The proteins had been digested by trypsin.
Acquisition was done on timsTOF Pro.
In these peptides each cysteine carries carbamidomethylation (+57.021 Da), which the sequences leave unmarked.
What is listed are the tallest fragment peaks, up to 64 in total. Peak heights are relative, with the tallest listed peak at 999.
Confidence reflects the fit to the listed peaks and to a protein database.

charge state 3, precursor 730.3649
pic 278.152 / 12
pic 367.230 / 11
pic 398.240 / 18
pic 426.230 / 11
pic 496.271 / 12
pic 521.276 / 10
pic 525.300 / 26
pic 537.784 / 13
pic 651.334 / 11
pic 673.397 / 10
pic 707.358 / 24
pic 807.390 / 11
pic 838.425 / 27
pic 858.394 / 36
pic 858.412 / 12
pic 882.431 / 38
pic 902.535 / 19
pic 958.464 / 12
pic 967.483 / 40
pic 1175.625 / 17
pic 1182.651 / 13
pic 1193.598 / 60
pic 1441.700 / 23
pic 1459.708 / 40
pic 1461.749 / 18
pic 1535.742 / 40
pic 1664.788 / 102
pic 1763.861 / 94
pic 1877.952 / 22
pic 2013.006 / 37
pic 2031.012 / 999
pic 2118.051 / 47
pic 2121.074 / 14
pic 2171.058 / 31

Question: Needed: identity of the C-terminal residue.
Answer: Lysine, written K.

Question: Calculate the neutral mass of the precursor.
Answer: (m/z − 1.00728) × 3 = 2188.073 Da.

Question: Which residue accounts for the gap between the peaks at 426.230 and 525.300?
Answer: The observed gap, 99.070, agrees with the residue mass of valine (V), 99.068.

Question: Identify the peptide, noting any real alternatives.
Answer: ASPGLVENLDVHVSSYGSVMK
Confidence: high
Other contenders: none

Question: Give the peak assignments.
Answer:
- 2031.012: y19
- 1664.788: y15
- 1763.861: y16
- 1193.598: y11
- 2118.051: y20
- 967.483: y18²⁺
- 1535.742: y14
- 882.431: y16²⁺
- 2013.006: y19-H2O
- 858.394: y8
- 525.300: b6
- 398.240: a5
- 496.271: int PGLVE
- 278.152: y2
- 426.230: b5
- 367.230: int PGLV
- 521.276: y5